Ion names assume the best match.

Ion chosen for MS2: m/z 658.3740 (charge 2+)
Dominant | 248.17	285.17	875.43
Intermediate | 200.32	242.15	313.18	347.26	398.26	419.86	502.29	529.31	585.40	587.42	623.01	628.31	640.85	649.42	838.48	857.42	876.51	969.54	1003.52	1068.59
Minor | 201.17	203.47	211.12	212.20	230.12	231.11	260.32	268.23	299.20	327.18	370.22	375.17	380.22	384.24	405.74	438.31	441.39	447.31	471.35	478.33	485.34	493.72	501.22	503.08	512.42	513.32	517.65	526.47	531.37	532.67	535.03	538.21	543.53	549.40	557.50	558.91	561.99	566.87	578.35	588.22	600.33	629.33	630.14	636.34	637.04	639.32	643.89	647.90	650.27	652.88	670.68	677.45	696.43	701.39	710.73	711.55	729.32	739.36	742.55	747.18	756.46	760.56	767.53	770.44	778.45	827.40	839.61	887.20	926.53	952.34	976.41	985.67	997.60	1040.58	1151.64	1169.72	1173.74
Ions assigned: 248.17 y(2)+ +TK | 347.26 y(3)+ +V | 478.33 y(4)+ +M | 549.40 y(5)+ +A | 677.45 y(6)+ +Q | 778.45 y(7)+ +T | 875.43 y(8)+ +P | 438.31 y(8)++ | 1003.52 y(9)+ +K | 502.29 y(9)++ | 1173.74 y(11)+ +GL | 587.42 y(11)++ | 623.01 y(12)++ +A | 313.18 b(4)+ | 441.39 b(5)+ +K | 538.21 b(6)+ +P | 767.53 b(8)+ +TQ | 838.48 b(9)+ +A | 419.86 b(9)++ | 969.54 b(10)+ +M | 1068.59 b(11)+ +V | 1169.72 b(12)+ +T | 230.12 y(2)-H2O+ | 857.42 y(8)-H2O+ | 285.17 a(4)+ | 1040.58 a(11)+ | 649.42 p-H2O++ | 839.61 b(9)+ isotope | 876.51 y(8)+ isotope
Hits:
- AAGLKPTQAMVTK, probability 99%
Modified residues: none
Formula: C57H102N16O17S
Precursor error: +0.4 ppm
Cleavages seen: 11 of 12
Observed mass: 1314.733 Da
Order taken from the database: G3-L4

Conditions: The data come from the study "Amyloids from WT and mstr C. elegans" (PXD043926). Species sampled: Caenorhabditis elegans. Young adult worms homogenized in NP-40 lysis buffer, Benzonase-treated; insoluble pellet washed, amyloids recovered in water washes and salted out with 200 mM NaCl; trypsin and chymotrypsin digestion; Orbitrap Fusion Lumos LC-MS/MS. The proteins underwent trypsin digestion. The spectra come from Orbitrap Fusion Lumos, and fragmentation was by HCD. Low-resolution MS/MS; allow 0.5 m/z on fragment masses.